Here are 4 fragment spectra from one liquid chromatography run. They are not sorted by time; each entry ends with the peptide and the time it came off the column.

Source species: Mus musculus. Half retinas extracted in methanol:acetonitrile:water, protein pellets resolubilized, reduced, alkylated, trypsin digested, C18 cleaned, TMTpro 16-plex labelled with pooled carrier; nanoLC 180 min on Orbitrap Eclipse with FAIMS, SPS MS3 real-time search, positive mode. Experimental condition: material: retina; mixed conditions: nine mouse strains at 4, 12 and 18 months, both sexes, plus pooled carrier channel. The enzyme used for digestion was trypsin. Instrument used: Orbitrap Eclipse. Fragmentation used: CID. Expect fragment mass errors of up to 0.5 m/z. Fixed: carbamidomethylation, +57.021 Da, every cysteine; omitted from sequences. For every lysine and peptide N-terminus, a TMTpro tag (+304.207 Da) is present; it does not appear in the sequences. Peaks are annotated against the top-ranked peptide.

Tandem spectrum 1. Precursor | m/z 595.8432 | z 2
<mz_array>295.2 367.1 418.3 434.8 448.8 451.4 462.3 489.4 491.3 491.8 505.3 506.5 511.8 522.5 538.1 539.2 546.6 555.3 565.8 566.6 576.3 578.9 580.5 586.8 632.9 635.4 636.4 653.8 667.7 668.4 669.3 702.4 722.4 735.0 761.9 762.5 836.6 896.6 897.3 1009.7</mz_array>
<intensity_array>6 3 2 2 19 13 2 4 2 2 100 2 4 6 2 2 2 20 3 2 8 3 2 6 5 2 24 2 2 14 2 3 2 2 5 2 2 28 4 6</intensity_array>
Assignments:
295.2	y2+
555.3	y4+
702.4	y5+
418.3	b1+
489.4	b2+
636.4	b3+
896.6	b5+
1009.7	b6+
Call: IAFPYLY (99%)
RT: 136.4 min

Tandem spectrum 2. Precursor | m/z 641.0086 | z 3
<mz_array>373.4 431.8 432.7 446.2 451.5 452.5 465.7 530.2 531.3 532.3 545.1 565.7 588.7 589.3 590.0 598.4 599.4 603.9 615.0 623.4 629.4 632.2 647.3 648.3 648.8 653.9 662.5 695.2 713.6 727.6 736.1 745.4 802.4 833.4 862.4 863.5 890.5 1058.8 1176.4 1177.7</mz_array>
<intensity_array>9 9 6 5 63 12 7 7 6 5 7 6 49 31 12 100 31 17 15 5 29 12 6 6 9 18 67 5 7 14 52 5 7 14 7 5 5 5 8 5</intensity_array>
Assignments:
451.5	y1+
598.4	y2+
745.4	y3+
373.4	y3++
802.4	y4+
545.1	y7++
695.2	y9++
647.3	b3+
833.4	b4+
890.5	b5+
1176.4	b8+
588.7	b8++
662.5	b9++
736.1	b10++
629.4	b3-H2O+ or y8-NH3++
452.5	y1+ 13C
599.4	y2+ 13C
Call: NLDWGDNGFFK (99%)
RT: 108.2 min

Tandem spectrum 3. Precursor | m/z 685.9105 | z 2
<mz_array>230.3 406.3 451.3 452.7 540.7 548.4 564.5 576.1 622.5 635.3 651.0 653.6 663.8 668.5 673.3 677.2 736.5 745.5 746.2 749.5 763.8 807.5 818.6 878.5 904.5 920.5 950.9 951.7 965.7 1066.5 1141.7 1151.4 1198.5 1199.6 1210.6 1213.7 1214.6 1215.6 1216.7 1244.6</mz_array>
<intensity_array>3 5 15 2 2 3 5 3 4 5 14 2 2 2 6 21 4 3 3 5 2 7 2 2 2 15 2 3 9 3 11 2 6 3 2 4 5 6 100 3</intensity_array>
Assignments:
451.3	y1+
564.5	y2+
635.3	y3+
749.5	y4+
878.5	y5+
965.7	y6+
406.3	b1+
622.5	b3+
736.5	b4+
807.5	b5+
920.5	b6+
677.2	parent-H2O++
Call: TSENALK (99%)
RT: 45.7 min

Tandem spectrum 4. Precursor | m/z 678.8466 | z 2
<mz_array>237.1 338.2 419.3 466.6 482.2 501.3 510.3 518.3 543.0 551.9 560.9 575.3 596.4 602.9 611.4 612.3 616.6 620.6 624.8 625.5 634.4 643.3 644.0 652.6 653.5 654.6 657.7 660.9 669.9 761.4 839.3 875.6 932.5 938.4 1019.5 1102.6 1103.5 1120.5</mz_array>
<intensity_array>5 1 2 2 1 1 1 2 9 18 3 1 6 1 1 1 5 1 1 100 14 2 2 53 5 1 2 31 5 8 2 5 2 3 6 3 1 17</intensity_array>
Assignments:
237.1	y2+
596.4	y6+
938.4	y9+
419.3	b1+
518.3	b2+
761.4	b4+
875.6	b5+
1019.5	b7+
1120.5	b8+
501.3	b2-NH3+
1102.6	b8-H2O+
669.9	parent-H2O++
Call: NVGWNGSTFA (99%)
RT: 91.0 min